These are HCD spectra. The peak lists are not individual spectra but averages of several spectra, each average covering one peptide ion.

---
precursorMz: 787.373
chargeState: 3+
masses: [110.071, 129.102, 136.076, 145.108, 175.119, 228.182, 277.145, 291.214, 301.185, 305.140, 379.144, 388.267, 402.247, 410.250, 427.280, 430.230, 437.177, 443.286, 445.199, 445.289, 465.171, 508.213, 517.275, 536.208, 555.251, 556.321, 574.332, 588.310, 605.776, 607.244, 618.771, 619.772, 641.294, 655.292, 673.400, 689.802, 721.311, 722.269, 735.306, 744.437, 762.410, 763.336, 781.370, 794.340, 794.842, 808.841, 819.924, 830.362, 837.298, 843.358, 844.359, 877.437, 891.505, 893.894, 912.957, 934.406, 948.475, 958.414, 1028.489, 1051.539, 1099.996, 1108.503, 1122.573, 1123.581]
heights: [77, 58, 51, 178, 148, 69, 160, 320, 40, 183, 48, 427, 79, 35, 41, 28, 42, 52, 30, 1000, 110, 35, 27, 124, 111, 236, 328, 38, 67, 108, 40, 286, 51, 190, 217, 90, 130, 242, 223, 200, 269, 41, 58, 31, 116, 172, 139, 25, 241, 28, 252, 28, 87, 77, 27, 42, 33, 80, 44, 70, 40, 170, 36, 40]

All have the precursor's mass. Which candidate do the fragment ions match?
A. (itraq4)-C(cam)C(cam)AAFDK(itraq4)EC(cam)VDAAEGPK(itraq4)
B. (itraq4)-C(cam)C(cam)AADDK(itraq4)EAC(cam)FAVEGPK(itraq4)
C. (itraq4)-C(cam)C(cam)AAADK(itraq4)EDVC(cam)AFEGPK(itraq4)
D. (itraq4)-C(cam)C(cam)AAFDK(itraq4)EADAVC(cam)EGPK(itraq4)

Answer: B, (itraq4)-C(cam)C(cam)AADDK(itraq4)EAC(cam)FAVEGPK(itraq4). Per candidate, the matched b and y ions number 14 for A, 29 for B, 16 for C and 14 for D.

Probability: 0.99
Peak assignments:
- tag ion, 145.108
- a1, 277.145
- y1, 291.214
- b1, 305.140
- internal AC(cam)F, 379.144
- y2, 388.267
- internal K(itraq4)E, 402.247
- y3-H2O, 427.280
- a2, 437.177
- y3, 445.289
- b2, 465.171
- a3, 508.213
- internal DK(itraq4)E, 517.275
- b3, 536.208
- b7^2, 555.251
- y4-H2O, 556.321
- y4, 574.332
- internal DK(itraq4)EA, 588.310
- b4, 607.244
- b8^2, 619.772
- b9^2, 655.292
- y5, 673.400
- b5, 722.269
- b10^2, 735.306
- y6, 744.437
- y11^2, 762.410
- p-H2O^3, 781.370
- b11^2, 808.841
- y12^2, 819.924
- b6, 837.298
- b12^2, 844.359
- y13^2, 877.437
- y7, 891.505
- b13^2, 893.894
- y14^2, 912.957
- y15^2, 948.475
- b14^2, 958.414
- y16^2, 1028.489
- y8, 1051.539
- y9, 1122.573
- y9 M+1, 1123.581